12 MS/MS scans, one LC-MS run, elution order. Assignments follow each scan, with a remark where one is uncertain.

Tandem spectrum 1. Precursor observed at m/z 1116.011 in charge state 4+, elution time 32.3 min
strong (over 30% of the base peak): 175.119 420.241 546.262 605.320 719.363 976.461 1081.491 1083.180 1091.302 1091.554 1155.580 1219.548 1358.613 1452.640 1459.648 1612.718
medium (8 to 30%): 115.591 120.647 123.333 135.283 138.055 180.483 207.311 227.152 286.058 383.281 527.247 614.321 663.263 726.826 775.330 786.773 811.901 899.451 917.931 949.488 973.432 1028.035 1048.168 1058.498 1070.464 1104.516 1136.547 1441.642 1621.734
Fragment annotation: y1 +R = 175.12, y4 +NQE = 546.26, y6 +ND = 775.33, y9 +GTH = 1070.46, y13 = 1452.64, y13++ = 726.83, y17++ = 1136.55, y21++ = 1358.61, y23++ +SN[Deamidated] = 1459.65, y23+++ = 973.43, y26++ +PNI = 1621.73, y26+++ = 1081.49, b1 +[TMTpro]-D = 420.24, b3 +QG = 605.32, b4 +N = 719.36, b6 +QE = 976.46, b7 +Q = 1104.52, b8 +D = 1219.55, y26-H2O++ = 1612.72, int PNISN[Deamidated] = 527.25
Proposed sequence: [TMTpro]-DQGNQEQDPNISN[Deamidated]GEEEEEK[TMTpro]EPGEVGTHNDNQER
Assignment confidence: 0.85
Close rivals: another sequence or form, probability 0.15
Mods: a TMTpro tag on the N-terminus, deamidation on N13 and a TMTpro tag on K20 | Chemical formula: C167[13C]14H280N50[15N]4O77 | Cleavages seen: 14 of 33 | Neutral mass: 4460.015 Da | Order not fixed by the main ion series: Q2-G3, Q5-E6, P9-I11, S12-N13, G14-E17, E18-E21, P22-V25, G26-H28, N29-D30, N31-E33

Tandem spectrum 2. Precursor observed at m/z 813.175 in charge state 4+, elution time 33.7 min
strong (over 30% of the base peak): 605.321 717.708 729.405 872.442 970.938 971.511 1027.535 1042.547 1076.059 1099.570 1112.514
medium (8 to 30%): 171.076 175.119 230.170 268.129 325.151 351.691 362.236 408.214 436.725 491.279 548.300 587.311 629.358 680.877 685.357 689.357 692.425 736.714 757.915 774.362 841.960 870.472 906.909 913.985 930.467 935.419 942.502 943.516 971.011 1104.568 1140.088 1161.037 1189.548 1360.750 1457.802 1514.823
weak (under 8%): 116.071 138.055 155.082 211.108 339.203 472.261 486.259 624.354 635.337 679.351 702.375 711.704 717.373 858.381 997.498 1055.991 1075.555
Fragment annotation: y1 +R = 175.12, y9++ = 624.35, y10 +P[Oxidation] = 1360.75, y10++ = 680.88, y11 +P = 1457.80, y11++ = 729.41, y12 +G = 1514.82, y12++ = 757.92, y14++ +PA = 841.96, y15++ +G = 870.47, y16++ +S = 913.99, y17++ +G = 942.50, y18++ +G = 971.01, y19++ +P[Oxidation] = 1027.54, y19+++ = 685.36, y20++ +P = 1076.06, y20+++ = 717.71, y21++ +G = 1104.57, y21+++ = 736.71, y22++ +A = 1140.09, b1 +[TMTpro]-G = 362.24, b2 +E = 491.28, b3 +G = 548.30, b4 +G = 605.32, b5 +P = 702.38, b7 +P[Oxidation]G = 872.44, b8 +V = 971.51, b9 +A = 1042.55, b10 +G = 1099.57, b4-H2O = 587.31, a8 = 943.52, int GP = 155.08, int P[Oxidation]G = 171.08, int PP[Oxidation] = 211.11, int GPP[Oxidation] = 268.13, int GGPP[Oxidation] = 325.15
Proposed sequence: [TMTpro]-GEGGPP[Oxidation]GVAGPP[Oxidation]GGSGPAGPP[Oxidation]GP[Oxidation]QGVK[TMTpro]GER
Assignment confidence: 0.75
Close rivals: another sequence or form, probability 0.25
Neutral mass: 3248.671 Da

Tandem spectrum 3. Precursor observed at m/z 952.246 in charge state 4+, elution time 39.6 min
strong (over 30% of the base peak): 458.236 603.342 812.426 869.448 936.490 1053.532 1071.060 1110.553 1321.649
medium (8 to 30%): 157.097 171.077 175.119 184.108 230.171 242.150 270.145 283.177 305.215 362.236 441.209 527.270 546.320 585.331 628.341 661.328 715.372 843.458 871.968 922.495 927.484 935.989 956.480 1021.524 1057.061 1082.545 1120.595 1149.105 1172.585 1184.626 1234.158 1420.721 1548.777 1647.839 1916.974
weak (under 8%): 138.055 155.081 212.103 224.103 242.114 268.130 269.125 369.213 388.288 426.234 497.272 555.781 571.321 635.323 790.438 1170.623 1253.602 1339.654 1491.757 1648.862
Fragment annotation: y1 +R = 175.12, y4 +PGE = 458.24, y5 +L = 571.32, y6 +G = 628.34, y7 +S = 715.37, y8 +P = 812.43, y9 +G = 869.45, y10 +S = 956.48, y11 +P = 1053.53, y11++ = 527.27, y12 +G = 1110.55, y12++ = 555.78, y15 +GTA = 1339.65, b1 +[TMTpro]-G = 362.24, b3 +PS = 546.32, b4 +G = 603.34, b9 = 1082.55, b11 +GN = 1253.60, b12++ +K[TMTpro] = 843.46, b13++ +G = 871.97, b14++ +E = 936.49, b16++ +P[Oxidation]G = 1021.52, b17++ +V = 1071.06, b18++ +V = 1120.60, b19++ +G = 1149.11, b20++ +A = 1184.63, b21++ +V = 1234.16, y4-NH3 = 441.21, y15-H2O = 1321.65, y15-H2O++ = 661.33, y16-H2O = 1420.72, y17-H2O = 1491.76, y18-H2O = 1548.78, y19-H2O = 1647.84, y22-H2O = 1916.97, b4-H2O = 585.33, b14-H2O++ = 927.48, int GP = 155.08, int GV = 157.10, int P[Oxidation]G = 171.08, int PSG-H2O = 224.10, int PSG = 242.11, int GPP[Oxidation] = 268.13, int P[Oxidation]GV = 270.15, int P[Oxidation]GVV = 369.21, int P[Oxidation]GVVG = 426.23, int P[Oxidation]GVVGA = 497.27, intact tag = 305.22
Proposed sequence: [TMTpro]-GPSGPP[Oxidation]GPDGNK[TMTpro]GEP[Oxidation]GVVGAVGTAGPSGPSGLPGER
Assignment confidence: 0.65
Close rivals: another sequence or form, probability 0.35
Neutral mass: 3804.955 Da

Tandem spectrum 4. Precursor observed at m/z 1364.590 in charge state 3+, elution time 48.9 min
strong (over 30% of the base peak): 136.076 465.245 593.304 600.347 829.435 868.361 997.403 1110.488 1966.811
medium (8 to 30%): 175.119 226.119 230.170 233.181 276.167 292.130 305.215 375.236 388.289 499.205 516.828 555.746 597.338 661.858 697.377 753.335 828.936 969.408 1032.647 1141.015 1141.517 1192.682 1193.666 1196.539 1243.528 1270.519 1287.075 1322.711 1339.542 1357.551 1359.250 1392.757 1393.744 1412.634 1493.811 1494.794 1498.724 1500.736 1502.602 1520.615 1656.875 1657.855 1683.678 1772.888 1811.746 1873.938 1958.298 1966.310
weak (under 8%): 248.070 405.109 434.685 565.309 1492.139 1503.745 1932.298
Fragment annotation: -
Proposed sequence: no peptide assigned
Neutral mass: 4090.748 Da

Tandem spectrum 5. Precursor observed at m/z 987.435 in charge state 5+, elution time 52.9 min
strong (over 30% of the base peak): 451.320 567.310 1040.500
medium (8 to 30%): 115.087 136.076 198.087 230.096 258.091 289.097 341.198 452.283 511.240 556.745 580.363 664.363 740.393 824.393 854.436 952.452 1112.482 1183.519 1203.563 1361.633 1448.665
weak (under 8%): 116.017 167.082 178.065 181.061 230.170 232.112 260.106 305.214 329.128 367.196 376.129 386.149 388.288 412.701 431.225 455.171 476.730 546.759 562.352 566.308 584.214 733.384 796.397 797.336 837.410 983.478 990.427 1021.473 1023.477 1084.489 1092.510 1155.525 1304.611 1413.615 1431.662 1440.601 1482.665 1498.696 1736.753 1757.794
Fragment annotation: y1 +K[TMTpro] = 451.32, y2 +E = 580.36, y3 +C[Carbamidomethyl] = 740.39, y4 +N = 854.44, y5 +E = 983.48, y6 +G = 1040.50, y7 +Y = 1203.56, y8 +T = 1304.61, y9 +G = 1361.63, y10 +S = 1448.67, y12 +C[Carbamidomethyl]Q = 1736.75, b1 +[TMTpro]-F = 452.28, b2 +D = 567.31, b3 +P = 664.36, b4 +C[Carbamidomethyl] = 824.39, b5 +Q = 952.45, b6 +C[Carbamidomethyl] = 1112.48, b7 +A = 1183.52, b9 +PC[Carbamidomethyl] = 1440.60, b14++ = 990.43, y2-H2O = 562.35, y4-NH3 = 837.41, y6-NH3 = 1023.48, a4 = 796.40, a6 = 1084.49, a7 = 1155.53, int PC[Carbamidomethyl]-CO = 230.10, int C[Carbamidomethyl]V-CO = 232.11, int PC[Carbamidomethyl] = 258.09, int C[Carbamidomethyl]V = 260.11, int C[Carbamidomethyl]Q = 289.10, int C[Carbamidomethyl]AP = 329.13, int C[Carbamidomethyl]QS = 376.13, int PC[Carbamidomethyl]Q = 386.15, int PC[Carbamidomethyl]PNN[Deamidated] = 584.21, immonium Y = 136.08, intact tag = 305.21
Proposed sequence: [TMTpro]-FDPC[Carbamidomethyl]QC[Carbamidomethyl]APC[Carbamidomethyl]PNN[Deamidated]GRPTLSGTEC[Carbamidomethyl]LC[Carbamidomethyl]VC[Carbamidomethyl]QSGTYGENC[Carbamidomethyl]EK[TMTpro]
Assignment confidence: 0.45
Close rivals: [TMTpro]-FDPC[Carbamidomethyl]QC[Carbamidomethyl]APC[Carbamidomethyl]PNNGR[Deamidated]PTLSGTEC[Carbamidomethyl]LC[Carbamidomethyl]VC[Carbamidomethyl]QSGTYGENC[Carbamidomethyl]EK[TMTpro], probability 0.40; [TMTpro]-FDPC[Carbamidomethyl]QC[Carbamidomethyl]APC[Carbamidomethyl]PN[Deamidated]NGRPTLSGTEC[Carbamidomethyl]LC[Carbamidomethyl]VC[Carbamidomethyl]QSGTYGENC[Carbamidomethyl]EK[TMTpro], probability 0.10
Positional isomers that this scan does not fully resolve.
Neutral mass: 4932.139 Da

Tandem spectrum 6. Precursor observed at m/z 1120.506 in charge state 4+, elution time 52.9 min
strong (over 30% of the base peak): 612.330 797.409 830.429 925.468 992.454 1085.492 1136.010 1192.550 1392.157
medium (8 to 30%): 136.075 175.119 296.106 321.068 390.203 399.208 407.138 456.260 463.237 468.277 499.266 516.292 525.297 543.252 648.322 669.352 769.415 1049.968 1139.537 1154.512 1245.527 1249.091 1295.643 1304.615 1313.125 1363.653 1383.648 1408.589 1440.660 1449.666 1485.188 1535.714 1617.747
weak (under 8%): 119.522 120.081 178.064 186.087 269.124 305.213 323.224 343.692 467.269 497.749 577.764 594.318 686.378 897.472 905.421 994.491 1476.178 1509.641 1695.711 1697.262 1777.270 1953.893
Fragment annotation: y1 +R = 175.12, y4 +PPF = 516.29, y7 +WGA = 830.43, y10 +GHD = 1139.54, y11 +R = 1295.64, y11++ = 648.32, y17++ = 905.42, y19++ +SS = 992.45, y20++ +D = 1049.97, y22++ +TA = 1136.01, y23++ +L = 1192.55, y24++ +L = 1249.09, y25++ +Q = 1313.13, y26++ +T = 1363.65, y27++ +G = 1392.16, y28++ +D = 1449.67, y29++ +A = 1485.19, y30++ +T = 1535.71, y32++ +C[Carbamidomethyl]Y = 1697.26, y33++ +C[Carbamidomethyl] = 1777.27, b1 +[TMTpro]-Y = 468.28, b2 +G = 525.30, b3 +S = 612.33, b4 +G = 669.35, b5 +Q = 797.41, b6 +Q = 925.47, b7 +C[Carbamidomethyl] = 1085.49, b8 +C[Carbamidomethyl] = 1245.53, b9 +Y = 1408.59, b10 +T = 1509.64, b12 +AD = 1695.71, y4-NH3 = 499.27, y25-NH3++ = 1304.62, y27-NH3++ = 1383.65, y28-H2O++ = 1440.66, y29-H2O++ = 1476.18, b3-H2O = 594.32, a5 = 769.42, a6 = 897.47, int GQ = 186.09, int C[Carbamidomethyl]C[Carbamidomethyl] = 321.07, immonium F = 120.08, immonium Y = 136.08, intact tag = 305.21
Proposed sequence: [TMTpro]-YGSGQQC[Carbamidomethyl]C[Carbamidomethyl]YTADGTQLLTADSSGGSTPDRGHDWGAPPFR at M+1
Assignment confidence: 0.99
Mods: a TMTpro tag on the N-terminus, carbamidomethylation on C7 and carbamidomethylation on C8 | Chemical formula: C183[13C]7H282N54[15N]2O66S2 | Cleavages seen: 25 of 38 | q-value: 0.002 | Neutral mass: 4477.995 Da (M+1 peak) | Order not fixed by the main ion series: T18-A19, G23-D28, G30-D32, W33-A35, P36-F38

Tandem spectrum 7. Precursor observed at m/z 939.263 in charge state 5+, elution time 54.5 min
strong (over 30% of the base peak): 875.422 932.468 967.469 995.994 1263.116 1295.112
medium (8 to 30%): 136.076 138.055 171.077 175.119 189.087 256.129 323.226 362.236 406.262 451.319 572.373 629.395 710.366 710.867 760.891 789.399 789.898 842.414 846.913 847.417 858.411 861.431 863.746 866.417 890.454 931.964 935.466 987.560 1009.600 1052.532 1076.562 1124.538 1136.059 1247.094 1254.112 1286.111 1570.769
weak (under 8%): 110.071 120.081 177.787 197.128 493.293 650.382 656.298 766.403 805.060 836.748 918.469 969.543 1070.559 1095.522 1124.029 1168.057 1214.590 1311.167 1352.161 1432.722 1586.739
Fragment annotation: y1 +R = 175.12, y16++ = 967.47, y18++ +QQ = 1095.52, y19++ +G = 1124.03, y23++ = 1295.11, y23+++ = 863.75, b1 +[TMTpro]-T = 406.26, b3 +PF = 650.38, b6 +VTH = 987.56, b10++ = 710.37, b11++ +T = 760.89, b12++ +G = 789.40, b13++ +N[Deamidated] = 846.91, b14++ +G = 875.42, b15++ +I = 931.96, b16++ +Q = 995.99, b17++ +L = 1052.53, y16-CH4SO++ = 935.47, y23-CH4SO++ = 1263.12, y23-H2O++ = 1286.11, b6-H2O = 969.54, b14-H2O++ = 866.42, int TS-H2O = 171.08, int TS = 189.09, int PGT = 256.13, immonium H = 110.07, immonium F = 120.08, immonium Y = 136.08, b10++ iso1 = 710.87, b12++ iso1 = 789.90, b13++ iso1 = 847.42, b15++ iso1 = 932.47, y19++ iso1 = 1124.54
Proposed sequence: [TMTpro]-TPFVTHPGYDTGN[Deamidated]GIQLPGTSGQQPSVGQQM[Oxidation]IFEEHGFRR
Assignment confidence: 0.65
Close rivals: [TMTpro]-TPFVTHPGYDTGN[Deamidated]GIQLPGTSGQQP[Oxidation]SVGQQMIFEEHGFRR, probability 0.15; another sequence or form, probability 0.20
Positional isomers that this scan does not fully resolve.
Neutral mass: 4691.279 Da

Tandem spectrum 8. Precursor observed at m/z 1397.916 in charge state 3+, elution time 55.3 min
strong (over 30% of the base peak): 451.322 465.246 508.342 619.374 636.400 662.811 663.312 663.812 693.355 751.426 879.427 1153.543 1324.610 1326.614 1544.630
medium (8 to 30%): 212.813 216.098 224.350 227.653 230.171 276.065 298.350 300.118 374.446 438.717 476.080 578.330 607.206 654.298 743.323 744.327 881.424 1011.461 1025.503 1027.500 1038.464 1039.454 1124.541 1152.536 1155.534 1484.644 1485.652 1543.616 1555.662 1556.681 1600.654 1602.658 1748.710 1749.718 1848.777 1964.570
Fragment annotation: y1 +K[TMTpro] = 451.32, y2 +G = 508.34, y3 +Q = 636.40, y4 +D = 751.43, y6 +C[Carbamidomethyl]N = 1025.50, y9 +PSD = 1324.61, y9++ = 662.81, y10 +C[Carbamidomethyl] = 1484.64, b1 +[TMTpro]-C[Carbamidomethyl] = 465.25, b2 +I = 578.33, b3 +D = 693.36, b5 +GQ[Deamidated] = 879.43, b6 +C[Carbamidomethyl] = 1039.45, b7 +I = 1152.54, y3-NH3 = 619.37, y9-NH3++ = 654.30, a6 = 1011.46, a7 = 1124.54, int SQ = 216.10, int C[Carbamidomethyl]D = 276.07, int PSD = 300.12, y9++ iso1 = 663.31, y9++ iso2 = 663.81, y10 iso1 = 1485.65
Proposed sequence: [TMTpro]-C[Carbamidomethyl]IDGQ[Deamidated]C[Carbamidomethyl]IC[Carbamidomethyl]DDGFTGEDC[Carbamidomethyl]SQLAC[Carbamidomethyl]PSDC[Carbamidomethyl]NDQGK[TMTpro]
Assignment confidence: 0.85
Close rivals: another sequence or form, probability 0.15
Mods: a TMTpro tag on the N-terminus, carbamidomethylation on C1, deamidation on Q5, carbamidomethylation on C6, carbamidomethylation on C8, carbamidomethylation on C17, carbamidomethylation on C22, carbamidomethylation on C26 and a TMTpro tag on K31 | Chemical formula: C153[13C]14H261N43[15N]4O66S6 | Cleavages seen: 13 of 30 | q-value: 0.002 | Neutral mass: 4190.726 Da | Order not fixed by the main ion series: G4-Q5, C8-A21, P23-D25, C26-N27

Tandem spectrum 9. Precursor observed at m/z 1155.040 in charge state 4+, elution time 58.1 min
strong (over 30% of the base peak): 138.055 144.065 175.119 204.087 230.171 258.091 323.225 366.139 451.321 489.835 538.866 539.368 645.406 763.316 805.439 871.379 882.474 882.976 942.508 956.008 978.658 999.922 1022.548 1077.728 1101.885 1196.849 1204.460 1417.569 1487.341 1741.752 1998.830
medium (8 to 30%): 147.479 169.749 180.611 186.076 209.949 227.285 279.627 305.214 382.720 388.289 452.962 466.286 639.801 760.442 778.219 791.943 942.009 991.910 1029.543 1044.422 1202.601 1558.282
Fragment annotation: y1 +R = 175.12, y6 = 763.32, y9 +SGH = 1044.42, y10 +C[Carbamidomethyl] = 1204.46, y13 +GGV = 1417.57, y17 = 1741.75, y17++ = 871.38, y19 +PC[Carbamidomethyl] = 1998.83, y19++ = 999.92, b3 +[TMTpro]-K[TMTpro]IQ = 978.66, b3++ = 489.84, b4 +V = 1077.73, b4++ = 539.37, b6++ +PD = 645.41, b8++ +C[Carbamidomethyl]C[Carbamidomethyl] = 805.44, b10++ +PG = 882.47, b11++ +F = 956.01, b12++ +F = 1029.54, int C[Carbamidomethyl]P = 258.09, intact tag = 305.21, b10++ iso1 = 882.98
Proposed sequence: [TMTpro]-K[TMTpro]IQVPDC[Carbamidomethyl]C[Carbamidomethyl]PGFFGTLC[Carbamidomethyl]EPC[Carbamidomethyl]PGGLGGVC[Carbamidomethyl]SGHGQC[Carbamidomethyl]QDR at M+1
Assignment confidence: 0.90
Mods: a TMTpro tag on the N-terminus, a TMTpro tag on K1, carbamidomethylation on C7, carbamidomethylation on C8, carbamidomethylation on C16, carbamidomethylation on C19, carbamidomethylation on C27 and carbamidomethylation on C33 | Chemical formula: C181[13C]14H305N53[15N]4O60S6 | Cleavages seen: 14 of 35 | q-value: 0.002 | Neutral mass: 4616.131 Da (M+1 peak) | Order not fixed by the main ion series: K1-Q3, P5-D6, P9-G10, G13-E17, P18-C19, P20-L23, G24-V26, S28-H30, G31-D35

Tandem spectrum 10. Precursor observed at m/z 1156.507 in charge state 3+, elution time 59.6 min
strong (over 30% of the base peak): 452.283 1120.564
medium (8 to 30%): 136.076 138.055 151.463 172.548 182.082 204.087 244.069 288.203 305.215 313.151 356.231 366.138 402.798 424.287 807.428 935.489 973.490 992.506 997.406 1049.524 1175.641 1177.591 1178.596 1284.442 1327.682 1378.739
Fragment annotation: y1 +Y = 182.08, b1 +[TMTpro]-F = 452.28, b5 = 807.43, b6 +Q = 935.49, b7 +G = 992.51, b8 +G = 1049.52, b9 +A = 1120.56, b10 +G = 1177.59, a1 = 424.29, int PSQ = 313.15, immonium Y = 136.08, intact tag = 305.22, b10 iso1 = 1178.60
Proposed sequence: [TMTpro]-FPSGNQGGAGPSQGSGGGTGGSVYTEDNDDDLY
Assignment confidence: 0.90
Mods: a TMTpro tag on the N-terminus | Chemical formula: C138[13C]7H212N38[15N]2O59 | Cleavages seen: 8 of 32 | Neutral mass: 3466.499 Da | Order not fixed by the main ion series: P2-N5, P11-L32

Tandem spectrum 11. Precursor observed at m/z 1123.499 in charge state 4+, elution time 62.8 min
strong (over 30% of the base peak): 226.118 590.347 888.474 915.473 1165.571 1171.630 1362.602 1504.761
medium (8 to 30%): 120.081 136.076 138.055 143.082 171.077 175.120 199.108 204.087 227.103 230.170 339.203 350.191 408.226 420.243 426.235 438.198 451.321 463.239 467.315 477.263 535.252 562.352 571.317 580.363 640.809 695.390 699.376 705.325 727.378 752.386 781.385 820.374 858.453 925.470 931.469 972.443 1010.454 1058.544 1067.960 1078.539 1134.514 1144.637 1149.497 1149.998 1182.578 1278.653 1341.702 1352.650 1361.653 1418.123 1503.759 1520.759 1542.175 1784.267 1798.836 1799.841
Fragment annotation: y1 +R = 175.12, y5 = 727.38, y8 +YED = 1134.51, y15++ = 1010.45, y16++ +N[Deamidated] = 1067.96, y17++ +Y = 1149.50, y21++ = 1362.60, b2 +[TMTpro]-EH = 571.32, b3 +Q = 699.38, b3++ = 350.19, b5 +PE = 925.47, b5++ = 463.24, b8++ +PEE = 640.81, b9++ +E = 705.33, b11++ +TE = 820.37, y22-NH3++ = 1418.12, immonium F = 120.08, immonium Y = 136.08, y17++ iso1 = 1150.00
Proposed sequence: [TMTpro]-EHQPEPEEETEQPTLDYN[Deamidated]DQIEREDYEDFEYIR
Assignment confidence: 0.85
Close rivals: another sequence or form, probability 0.15
Mods: a TMTpro tag on the N-terminus and deamidation on N18 | Chemical formula: C188[13C]7H281N45[15N]2O75 | Cleavages seen: 13 of 32 | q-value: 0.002 | Neutral mass: 4489.967 Da | Order not fixed by the main ion series: E1-H2, P4-E5, P6-E8, T10-E11, P13-D16, D19-D25, Y26-D28, F29-I32

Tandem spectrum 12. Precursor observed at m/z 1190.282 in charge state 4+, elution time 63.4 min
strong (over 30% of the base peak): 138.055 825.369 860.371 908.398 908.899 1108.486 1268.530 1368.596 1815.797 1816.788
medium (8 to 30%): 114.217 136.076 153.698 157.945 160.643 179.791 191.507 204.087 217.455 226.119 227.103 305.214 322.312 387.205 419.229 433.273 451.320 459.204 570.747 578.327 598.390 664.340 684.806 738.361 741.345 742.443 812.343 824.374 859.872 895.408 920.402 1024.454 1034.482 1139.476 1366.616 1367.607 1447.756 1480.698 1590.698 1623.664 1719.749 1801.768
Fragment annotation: y7 = 825.37, y10 +PGE = 1108.49, y15++ = 859.87, y16 +P = 1815.80, y16++ = 908.40, b1 +[TMTpro]-Q = 433.27, b3 +C[Carbamidomethyl]A = 664.34, b4 +C[Carbamidomethyl] = 824.37, b5 +A = 895.41, b6 +E = 1024.45, b7 +D = 1139.48, b8 +Q[Deamidated] = 1268.53, b9 +V = 1367.61, int C[Carbamidomethyl]LAN = 459.20, immonium Y = 136.08, intact tag = 305.21, y16++ iso1 = 908.90
Proposed sequence: [TMTpro]-QC[Carbamidomethyl]AC[Carbamidomethyl]AEDQ[Deamidated]VLDADGVTC[Carbamidomethyl]LANPSYVPPPQC[Carbamidomethyl]QPGEFAC[Carbamidomethyl]ANSR
Assignment confidence: 0.40
Close rivals: [TMTpro]-QC[Carbamidomethyl]AC[Carbamidomethyl]AEDQVLDADGVTC[Carbamidomethyl]LANPSYVPPPQC[Carbamidomethyl]QPGEFAC[Carbamidomethyl]ANSR at M+1, probability 0.30; [TMTpro]-QC[Carbamidomethyl]AC[Carbamidomethyl]AEDQVLDADGVTC[Carbamidomethyl]LANPSYVPPPQC[Carbamidomethyl]Q[Deamidated]PGEFAC[Carbamidomethyl]ANSR, probability 0.05; [TMTpro]-QC[Carbamidomethyl]AC[Carbamidomethyl]AEDQVLDADGVTC[Carbamidomethyl]LANPSYVPPPQ[Deamidated]C[Carbamidomethyl]QPGEFAC[Carbamidomethyl]ANSR, probability 0.05; another sequence or form, probability 0.20
Neutral mass: 4757.099 Da

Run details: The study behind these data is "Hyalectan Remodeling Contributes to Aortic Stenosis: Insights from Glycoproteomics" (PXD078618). Sample: Homo sapiens. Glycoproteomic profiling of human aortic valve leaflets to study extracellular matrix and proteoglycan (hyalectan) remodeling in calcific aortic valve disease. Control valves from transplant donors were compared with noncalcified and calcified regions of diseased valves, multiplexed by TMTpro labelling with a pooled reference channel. Guanidine HCl extracts of valve leaflets; reduction, alkylation, trypsin/LysC digestion, C18 cleanup, TMTpro 16plex labelling, HILIC-Z glycopeptide enrichment into 16 fractions; nanoLC C18 on Orbitrap Ascend with HCD-alt-EThcD. Sample conditions: material: aortic valve leaflet; extract: guanidine HCl extract, glycopeptide enriched (HILIC-Z); multiplexed groups: control valve, noncalcified and calcified regions of diseased valve, pooled reference. The peptides result from digestion with trypsin. Instrument used: Orbitrap Ascend. Fragmentation used: HCD.